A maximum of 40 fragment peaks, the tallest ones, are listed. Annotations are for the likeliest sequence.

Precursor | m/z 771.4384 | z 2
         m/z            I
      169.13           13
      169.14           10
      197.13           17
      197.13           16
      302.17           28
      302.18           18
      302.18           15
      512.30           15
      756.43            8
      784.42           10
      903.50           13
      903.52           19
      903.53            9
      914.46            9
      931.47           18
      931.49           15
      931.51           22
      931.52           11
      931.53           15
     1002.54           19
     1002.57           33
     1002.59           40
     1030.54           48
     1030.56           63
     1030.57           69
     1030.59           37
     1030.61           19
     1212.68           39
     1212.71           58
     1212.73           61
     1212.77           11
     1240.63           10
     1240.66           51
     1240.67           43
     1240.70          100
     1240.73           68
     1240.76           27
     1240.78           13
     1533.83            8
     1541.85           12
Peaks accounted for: y3 +PVS at 302.17, y5 +PL at 512.30, b7 at 784.42, b8 +F at 931.51, b9 +V at 1030.57, b11 +PL at 1240.70, b8-NH3 at 914.46, a7 at 756.43, a8 at 903.50, a9 at 1002.57, a11 at 1212.71
Possible identities:
1. VEISRAQFVPLPVS (prob. 0.90)
Formula: C71H116N18O20; Calculated mass: 1540.8613 Da; Mass error: +0.6 ppm; Matched intensity: 33%; Precursor neutral mass: 1540.862 Da; Order not shown by the fragments: V1-Q7, P10-L11, P12-S14

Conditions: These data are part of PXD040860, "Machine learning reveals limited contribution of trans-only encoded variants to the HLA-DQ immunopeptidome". Source organism: Homo sapiens. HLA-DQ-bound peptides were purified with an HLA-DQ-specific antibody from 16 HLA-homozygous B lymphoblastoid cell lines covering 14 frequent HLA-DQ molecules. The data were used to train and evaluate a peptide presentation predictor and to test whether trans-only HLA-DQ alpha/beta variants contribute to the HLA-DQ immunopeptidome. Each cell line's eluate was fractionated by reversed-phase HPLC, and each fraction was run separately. Conditions of this sample: run type: fraction series; strain: IHW09072; material: HLA-homozygous B lymphoblastoid cells; medium: RPMI with 15% fetal bovine serum and sodium pyruvate; extract: HLA-DQ-bound peptides (SPVL3 antibody affinity eluate); fraction: RP-HPLC fraction 23. Digestion: none; peptides measured without protease treatment. Instrument | TripleTOF 5600.